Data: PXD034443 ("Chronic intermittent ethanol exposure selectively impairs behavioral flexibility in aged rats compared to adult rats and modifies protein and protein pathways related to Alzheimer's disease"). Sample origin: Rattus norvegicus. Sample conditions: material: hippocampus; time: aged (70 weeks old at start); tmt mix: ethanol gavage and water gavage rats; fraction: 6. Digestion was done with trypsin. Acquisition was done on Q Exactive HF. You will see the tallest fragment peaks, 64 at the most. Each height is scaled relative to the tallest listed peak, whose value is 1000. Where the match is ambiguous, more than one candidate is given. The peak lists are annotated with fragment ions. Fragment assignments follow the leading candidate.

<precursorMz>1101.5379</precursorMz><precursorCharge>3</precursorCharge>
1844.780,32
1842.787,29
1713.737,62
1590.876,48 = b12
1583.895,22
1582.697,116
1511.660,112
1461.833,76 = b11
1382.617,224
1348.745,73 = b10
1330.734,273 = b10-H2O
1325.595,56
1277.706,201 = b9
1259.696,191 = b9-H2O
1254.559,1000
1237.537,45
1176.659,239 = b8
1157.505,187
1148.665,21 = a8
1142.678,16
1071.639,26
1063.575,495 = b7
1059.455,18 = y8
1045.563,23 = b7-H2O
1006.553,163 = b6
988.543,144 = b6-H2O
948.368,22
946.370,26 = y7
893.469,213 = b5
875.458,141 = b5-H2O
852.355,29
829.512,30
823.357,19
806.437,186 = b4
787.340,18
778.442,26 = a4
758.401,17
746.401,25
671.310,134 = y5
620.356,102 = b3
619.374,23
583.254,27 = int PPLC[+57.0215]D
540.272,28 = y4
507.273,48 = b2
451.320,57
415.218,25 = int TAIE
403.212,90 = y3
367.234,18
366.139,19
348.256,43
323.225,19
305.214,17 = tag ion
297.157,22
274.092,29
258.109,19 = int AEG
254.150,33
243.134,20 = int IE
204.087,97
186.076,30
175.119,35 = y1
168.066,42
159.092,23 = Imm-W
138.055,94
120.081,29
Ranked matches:
  [+304.2071]-SDIWSLGITAIEMAEGAPPLC[+57.0215]DMHPMR (confidence 50%)
  [+304.2071]-SDLWSLGITAIEMAEGAPPLC[+57.0215]DMHPMR (confidence 50%)
The I/L forms fit the peaks equally well.